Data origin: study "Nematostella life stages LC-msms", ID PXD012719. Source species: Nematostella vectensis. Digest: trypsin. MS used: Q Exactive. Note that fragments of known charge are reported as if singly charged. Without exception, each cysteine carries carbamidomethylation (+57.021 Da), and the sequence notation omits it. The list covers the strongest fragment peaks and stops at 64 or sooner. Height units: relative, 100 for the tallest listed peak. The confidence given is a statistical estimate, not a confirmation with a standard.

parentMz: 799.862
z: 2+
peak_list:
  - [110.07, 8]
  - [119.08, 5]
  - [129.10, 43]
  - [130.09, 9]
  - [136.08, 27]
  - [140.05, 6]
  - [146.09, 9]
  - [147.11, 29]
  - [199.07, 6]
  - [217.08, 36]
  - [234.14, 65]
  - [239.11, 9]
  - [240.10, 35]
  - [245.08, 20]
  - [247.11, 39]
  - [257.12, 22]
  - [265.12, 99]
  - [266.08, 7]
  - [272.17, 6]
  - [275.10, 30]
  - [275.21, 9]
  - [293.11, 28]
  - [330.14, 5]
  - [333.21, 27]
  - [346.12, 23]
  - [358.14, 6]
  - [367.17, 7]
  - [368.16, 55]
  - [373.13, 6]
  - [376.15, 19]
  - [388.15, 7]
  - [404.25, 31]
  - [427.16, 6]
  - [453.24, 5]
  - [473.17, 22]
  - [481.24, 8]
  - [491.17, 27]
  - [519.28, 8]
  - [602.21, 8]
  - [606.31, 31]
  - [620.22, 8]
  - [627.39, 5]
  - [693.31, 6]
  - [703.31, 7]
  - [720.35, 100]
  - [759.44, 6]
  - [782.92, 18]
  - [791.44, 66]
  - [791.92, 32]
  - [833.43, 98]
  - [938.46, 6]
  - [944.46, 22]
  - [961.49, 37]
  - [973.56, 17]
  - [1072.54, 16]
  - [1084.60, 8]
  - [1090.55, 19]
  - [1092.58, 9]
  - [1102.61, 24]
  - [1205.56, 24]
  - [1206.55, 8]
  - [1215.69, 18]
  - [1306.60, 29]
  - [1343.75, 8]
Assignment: EYTDEQLNSDAVSK
Posterior probability: 99%
Explained intensity: 63%
Taxon: Nematostella vectensis
Measured neutral mass: 1597.709 Da
Labelled peaks: y1+ 147.11, y2+ 234.14, y3+ 333.21, y4+ 404.25, y5+ 519.28, y6+ 606.31, y7+ 720.35, y8+ 833.43, y9+ 961.49, y10+ 1090.55, y11+ 1205.56, y12+ 1306.60, b2+ 293.11, y1-H2O+ 129.10, y1-NH3+ 130.09, y9-NH3+ 944.46, b2-H2O+ 275.10, b3-H2O+ 376.15, b4-H2O+ 491.17, b5-H2O+ 620.22, a2+ 265.12, TD-H2O internal 199.07, TD internal 217.08, DE internal 245.08, TDE internal 346.12, DEQ internal 373.13, NSDA internal 388.15, imm Y 136.08